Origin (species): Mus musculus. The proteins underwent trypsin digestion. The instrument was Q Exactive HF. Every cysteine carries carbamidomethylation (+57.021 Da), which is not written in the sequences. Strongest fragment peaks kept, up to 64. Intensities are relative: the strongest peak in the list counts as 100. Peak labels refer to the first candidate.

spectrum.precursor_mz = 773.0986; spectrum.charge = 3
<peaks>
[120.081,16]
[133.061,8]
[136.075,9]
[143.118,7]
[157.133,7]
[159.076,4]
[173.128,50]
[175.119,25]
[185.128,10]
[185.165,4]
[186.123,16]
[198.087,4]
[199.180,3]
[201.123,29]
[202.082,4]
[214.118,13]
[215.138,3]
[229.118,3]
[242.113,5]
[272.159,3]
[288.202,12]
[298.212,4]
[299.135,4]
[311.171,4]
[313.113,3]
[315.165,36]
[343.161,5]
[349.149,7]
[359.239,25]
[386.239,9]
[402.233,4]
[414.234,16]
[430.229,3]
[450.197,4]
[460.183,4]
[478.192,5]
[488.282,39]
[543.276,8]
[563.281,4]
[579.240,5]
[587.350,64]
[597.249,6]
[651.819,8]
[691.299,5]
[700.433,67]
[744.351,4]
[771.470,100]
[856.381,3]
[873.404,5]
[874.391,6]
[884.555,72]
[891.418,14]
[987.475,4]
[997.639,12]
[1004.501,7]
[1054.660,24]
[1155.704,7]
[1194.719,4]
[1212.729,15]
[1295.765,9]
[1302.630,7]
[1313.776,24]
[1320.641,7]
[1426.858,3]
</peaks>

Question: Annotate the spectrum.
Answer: 120.081 [imm F]; 157.133 [internal-LA-28]; 159.076 [internal-TG]; 173.128 [a2]; 175.119 [y1]; 185.128 [internal-LA]; 186.123 [internal-NV-28]; 201.123 [b2]; 202.082 [internal-SN]; 214.118 [internal-NV]; 215.138 [internal-IT]; 229.118 [internal-VE]; 272.159 [internal-ITG]; 288.202 [y2]; 298.212 [internal-ILA]; 315.165 [b3]; 343.161 [internal-NVE]; 349.149 [internal-SNF]; 359.239 [y3]; 386.239 [y7^2+]; 414.234 [b4]; 478.192 [internal-ESNF]; 488.282 [y4]; 543.276 [b5]; 587.350 [y5]; 700.433 [y6]; 744.351 [b7]; 771.470 [y7]; 873.404 [b8-18]; 874.391 [b8-17]; 884.555 [y8]; 891.418 [b8]; 987.475 [b9-17]; 997.639 [y9]; 1004.501 [b9]; 1054.660 [y10]; 1155.704 [y11]; 1194.719 [y12-18]; 1212.729 [y12]; 1295.765 [y13-18]; 1302.630 [b13-18]; 1313.776 [y13]; 1320.641 [b13]; 1426.858 [y14]

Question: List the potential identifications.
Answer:
  SLNVESNFITGTGILALVEALR, probability 0.99